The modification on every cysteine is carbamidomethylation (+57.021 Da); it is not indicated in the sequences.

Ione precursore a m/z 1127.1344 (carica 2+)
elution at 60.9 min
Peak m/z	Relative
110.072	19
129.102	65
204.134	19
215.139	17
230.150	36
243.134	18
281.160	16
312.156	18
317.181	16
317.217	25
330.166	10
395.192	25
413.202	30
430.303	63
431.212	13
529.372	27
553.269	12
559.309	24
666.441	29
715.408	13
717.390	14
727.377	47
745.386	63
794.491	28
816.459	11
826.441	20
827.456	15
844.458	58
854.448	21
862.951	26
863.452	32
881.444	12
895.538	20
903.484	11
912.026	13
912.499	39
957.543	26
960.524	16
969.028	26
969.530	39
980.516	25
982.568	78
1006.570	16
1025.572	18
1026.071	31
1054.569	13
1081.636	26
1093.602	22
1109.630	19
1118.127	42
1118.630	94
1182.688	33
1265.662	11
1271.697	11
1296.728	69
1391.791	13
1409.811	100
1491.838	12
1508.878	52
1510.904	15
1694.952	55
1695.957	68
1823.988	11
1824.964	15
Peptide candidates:
#1 ELSTKWVLNTVSTGAHVLLGK, probability 99%
Elemental formula: C102H169N27O30
Monoisotopic mass: 2252.2529 Da
Share of listed intensity explained: 85%
Backbone bonds with an ion: 16 of 20
Species: Homo sapiens
Measured neutral mass: 2252.254 Da
Peaks accounted for: [(110.072, "immonium H"), (129.102, "y(1)-H2O+"), (204.134, "y(2)+"), (215.139, "a(2)+"), (230.150, "internal-TK"), (243.134, "b(2)+"), (312.156, "b(3)-H2O+"), (317.181, "internal-STK"), (317.217, "y(3)+"), (330.166, "b(3)+"), (413.202, "b(4)-H2O+"), (430.303, "y(4)+"), (431.212, "b(4)+"), (529.372, "y(5)+"), (559.309, "b(5)+"), (717.390, "a(6)+"), (727.377, "b(6)-H2O+"), (745.386, "b(6)+"), (794.491, "y(8)+"), (816.459, "a(7)+"), (826.441, "b(7)-H2O+"), (844.458, "b(7)+"), (854.448, "b(16)-NH3++"), (862.951, "b(16)++"), (863.452, "b(16)++ 13C"), (895.538, "y(9)+"), (903.484, "b(17)-H2O++"), (912.026, "y(17)++"), (957.543, "b(8)+"), (960.524, "b(18)-NH3++"), (969.028, "b(18)++"), (969.530, "b(18)++ 13C"), (982.568, "y(10)+"), (1025.572, "b(19)++"), (1026.071, "b(19)++ 13C"), (1054.569, "b(9)-NH3+"), (1081.636, "y(11)+"), (1118.127, "precursor-H2O++"), (1118.630, "precursor-NH3++"), (1182.688, "y(12)+"), (1271.697, "b(11)+"), (1296.728, "y(13)+"), (1391.791, "y(14)-H2O+"), (1409.811, "y(14)+"), (1491.838, "y(15)-NH3+"), (1508.878, "y(15)+"), (1694.952, "y(16)+"), (1695.957, "y(16)+ 13C"), (1823.988, "b(17)+")]

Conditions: Sample source (organism): Homo sapiens. Digestion of the proteins employed trypsin. Fragmentation | HCD.